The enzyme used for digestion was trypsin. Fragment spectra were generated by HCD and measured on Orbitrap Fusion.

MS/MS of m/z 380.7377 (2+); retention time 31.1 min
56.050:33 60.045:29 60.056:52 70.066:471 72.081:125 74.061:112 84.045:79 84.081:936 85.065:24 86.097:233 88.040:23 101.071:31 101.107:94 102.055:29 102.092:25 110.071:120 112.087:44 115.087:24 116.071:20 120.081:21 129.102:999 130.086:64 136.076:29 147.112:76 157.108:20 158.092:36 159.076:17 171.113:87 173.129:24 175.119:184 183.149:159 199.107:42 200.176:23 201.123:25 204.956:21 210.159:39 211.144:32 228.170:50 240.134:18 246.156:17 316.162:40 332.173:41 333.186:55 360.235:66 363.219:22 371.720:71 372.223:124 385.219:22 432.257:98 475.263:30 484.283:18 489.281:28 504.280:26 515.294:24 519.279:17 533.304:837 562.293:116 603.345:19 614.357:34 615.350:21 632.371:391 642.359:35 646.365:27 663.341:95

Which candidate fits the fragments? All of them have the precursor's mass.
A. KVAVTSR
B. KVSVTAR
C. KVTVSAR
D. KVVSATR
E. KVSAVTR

Best fit: C

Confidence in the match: confident, 99%
Ions assigned: 60.05 imm S; 72.08 imm V; 74.06 imm T; 84.08 imm K-NH3; 101.11 a1; 112.09 imm R-NH3; 157.11 y1-H2O; 158.09 y1-NH3; 175.12 y1; 200.18 a2; 210.16 b2-H2O; 211.14 b2-NH3; 228.17 b2; 246.16 y2; 316.16 y3-NH3; 333.19 y3; 372.22 parent-NH3 2+; 432.26 y4; 515.29 y5-H2O; 533.30 y5; 614.36 y6-H2O; 615.35 y6-NH3; 632.37 y6